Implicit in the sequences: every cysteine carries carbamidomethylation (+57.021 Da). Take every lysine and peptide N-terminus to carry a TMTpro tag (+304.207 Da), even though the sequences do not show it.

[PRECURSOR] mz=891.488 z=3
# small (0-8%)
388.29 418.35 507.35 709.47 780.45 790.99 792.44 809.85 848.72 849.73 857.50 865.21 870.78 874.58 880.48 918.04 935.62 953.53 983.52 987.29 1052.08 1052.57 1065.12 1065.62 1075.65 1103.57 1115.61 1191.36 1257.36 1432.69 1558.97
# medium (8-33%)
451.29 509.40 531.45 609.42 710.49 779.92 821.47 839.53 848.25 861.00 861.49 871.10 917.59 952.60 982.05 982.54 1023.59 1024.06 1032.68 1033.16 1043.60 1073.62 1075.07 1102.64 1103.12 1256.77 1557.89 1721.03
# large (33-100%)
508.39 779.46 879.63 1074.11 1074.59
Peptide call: LLPNDWSADQLYLETTGK
Estimated probability: 0.99
PTMs: only the fixed ones
Theoretical neutral mass: 2671.4354 Da
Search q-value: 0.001
Precursor neutral mass: 2671.442 Da
Residues the ladder does not order: P3-D5, S7-L11
Fragment ions:
418.35: b1
451.29: y1
508.39: y2
509.40: y2 isotope
531.45: b2
609.42: y3
710.49: y4
779.46: b11++
821.47: y5-H2O
839.53: y5
857.50: b5
861.00: b12++
917.59: b13++
935.62: y6-NH3
952.60: y6
953.53: y6 isotope
982.05: b14++
1032.68: b15++
1043.60: b6
1074.11: b16-H2O++
1102.64: a7 or b17-H2O++
1115.61: y7
1557.89: b11
1558.97: b11 isotope
1721.03: b12

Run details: Organism of origin: Macaca mulatta. Conditions of this sample: run type: fraction series; material: seminal fluid; mixed conditions: pre-THC, moderate THC, heavy THC and post-discontinuation samples plus pooled reference. Protein digestion was performed with trypsin. Instrument = Orbitrap Fusion. Low-resolution MS/MS; allow 0.5 m/z on fragment masses.